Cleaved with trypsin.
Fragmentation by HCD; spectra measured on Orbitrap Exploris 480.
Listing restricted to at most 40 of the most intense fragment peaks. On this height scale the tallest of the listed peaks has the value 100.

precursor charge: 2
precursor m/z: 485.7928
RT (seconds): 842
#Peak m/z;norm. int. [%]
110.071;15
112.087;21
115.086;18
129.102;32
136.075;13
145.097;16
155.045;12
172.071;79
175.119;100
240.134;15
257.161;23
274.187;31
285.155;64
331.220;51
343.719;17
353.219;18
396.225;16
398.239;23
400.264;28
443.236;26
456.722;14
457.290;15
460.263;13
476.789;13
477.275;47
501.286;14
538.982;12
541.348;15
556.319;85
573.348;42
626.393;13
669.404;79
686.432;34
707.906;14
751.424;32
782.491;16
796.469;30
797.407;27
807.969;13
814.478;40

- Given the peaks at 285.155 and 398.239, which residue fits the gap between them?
  The two peaks differ by 113.084; this matches leucine or isoleucine (L/I), residue mass 113.084.

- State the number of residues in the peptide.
  8 residues in total.

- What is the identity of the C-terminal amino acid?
  Arginine, written R.

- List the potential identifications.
  1. GNIILERR | secure, 99%

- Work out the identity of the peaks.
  {"175.119": "y1", "331.220": "y2", "460.263": "y3", "573.348": "y4", "686.432": "y5", "343.719": "y5++", "400.264": "y6++", "172.071": "b2", "285.155": "b3", "398.239": "b4", "796.469": "b7", "443.236": "y3-NH3", "556.319": "y4-NH3", "669.404": "y5-NH3", "782.491": "y6-NH3", "155.045": "b2-NH3", "257.161": "a3", "476.789": "prec-H2O++", "477.275": "prec-NH3++", "112.087": "imm R-NH3"}

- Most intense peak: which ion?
  Peak at m/z 175.119, assigned y1: the last residue (R), charge 1+.

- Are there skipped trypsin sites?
  The missed-cleavage count is 1, with no cut after R7.